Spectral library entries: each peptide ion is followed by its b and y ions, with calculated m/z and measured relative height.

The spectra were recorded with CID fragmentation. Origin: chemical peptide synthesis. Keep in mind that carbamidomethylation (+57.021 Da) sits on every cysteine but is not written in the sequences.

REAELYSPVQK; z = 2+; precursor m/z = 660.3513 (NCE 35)
275.171/13 y_2
286.151/2 b_2
300.161/1 b_5++
357.188/2 b_3
361.198/1 y_6++
374.240/3 y_3
381.693/1 b_6++
425.209/2 b_7++
471.293/40 y_4
473.735/5 b_8++
482.261/1 y_8++
486.231/19 b_4
517.779/1 y_9++
523.269/3 b_9++
558.325/21 y_5
582.301/1 y_10++
587.299/4 b_10++
599.315/19 b_5
721.388/8 y_6
762.378/50 b_6
834.472/14 y_7
849.410/100 b_7
946.463/3 b_8
963.515/2 y_8
1034.552/3 y_9
1045.531/95 b_9
1163.594/4 y_10
1173.590/46 b_10

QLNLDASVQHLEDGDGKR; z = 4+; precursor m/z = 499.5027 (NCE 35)
152.111/1 y_2++
159.092/2 y_4+++
175.119/4 y_1
180.621/17 y_3++
216.442/1 y_6+++
238.135/2 y_4++
242.150/3 b_2
259.456/1 y_7+++
266.646/33 y_5++
297.151/1 y_8+++
303.214/1 y_2
324.159/9 y_6++
342.837/7 y_9+++
356.193/1 b_3
360.235/5 y_3
385.523/3 y_10+++
388.680/2 y_7++
418.546/9 y_11+++
445.222/7 y_8++
447.557/29 y_12+++
469.277/1 b_4
471.236/100 y_13+++
475.262/3 y_4
509.578/70 y_14+++
513.752/17 y_9++
532.284/3 y_5
547.273/28 y_15+++
577.781/18 y_10++
584.304/3 b_5
607.631/1 b_17+++
610.325/1 b_11++
622.982/4 y_17+++
627.315/11 y_11++
647.311/3 y_6
655.341/1 b_6
670.831/31 y_12++
674.846/1 b_12++
706.350/20 y_13++
732.360/2 b_13++
742.373/1 b_7
760.871/1 b_14++
763.863/12 y_14++
776.353/1 y_7
818.384/4 b_15++
841.441/1 b_8
877.427/1 y_16++
889.437/1 y_8
1026.496/1 y_9

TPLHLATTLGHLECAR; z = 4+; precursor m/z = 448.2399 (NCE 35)
175.119/2 y_1
199.108/4 b_2
225.129/1 b_4++
246.156/1 y_2
262.462/1 y_6+++
268.118/1 y_4++
281.469/7 y_7+++
281.671/7 b_5++
312.192/1 b_3
317.190/14 b_6++
319.164/1 y_8+++
324.660/4 y_5++
352.847/5 y_9+++
367.713/3 b_7++
381.549/5 b_11+++
386.529/6 y_10+++
393.190/3 y_6++
406.187/4 y_3
410.208/2 y_11+++
418.237/1 b_8++
421.701/17 y_7++
449.251/1 b_4
462.258/1 b_13+++
474.779/1 b_9++
478.243/17 y_8++
503.290/1 b_10++
515.601/2 b_14+++
528.766/22 y_9++
531.284/40 y_14+++
535.229/9 y_4
562.335/8 b_5
563.635/100 y_15+++
571.819/6 b_11++
579.290/35 y_10++
614.809/8 y_11++
628.362/1 b_12++
633.372/4 b_6
648.313/5 y_5
671.351/6 y_12++
692.883/1 b_13++
734.420/1 b_7
739.880/3 y_13++
785.372/1 y_6
796.422/1 y_14++
808.417/1 b_15++
835.467/1 b_8
842.394/1 y_7
844.949/1 y_15++
955.478/1 y_8
1005.573/1 b_10

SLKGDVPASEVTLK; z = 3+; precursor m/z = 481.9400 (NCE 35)
147.113/1 y_1
165.113/1 b_3++
181.126/1 y_3++
201.123/2 b_2
230.660/1 y_4++
251.137/1 b_5++
260.197/2 y_2
295.181/1 y_5++
300.671/5 b_6++
329.218/1 b_3
338.697/13 y_6++
349.198/39 b_7++
361.245/6 y_3
374.216/1 y_7++
384.716/25 b_8++
422.742/96 y_8++
428.232/8 b_9++
460.313/8 y_4
472.277/2 y_9++
492.753/3 b_10++
501.267/6 b_5
542.288/4 b_11++
558.301/1 y_11++
589.356/10 y_5
592.812/3 b_12++
600.335/100 b_6
622.348/6 y_12++
649.354/1 b_13++
676.388/43 y_6
697.388/1 b_7
747.425/21 y_7
768.425/7 b_8
844.477/6 y_8
855.457/1 b_9
943.546/1 y_9
984.500/1 b_10
1115.594/1 y_11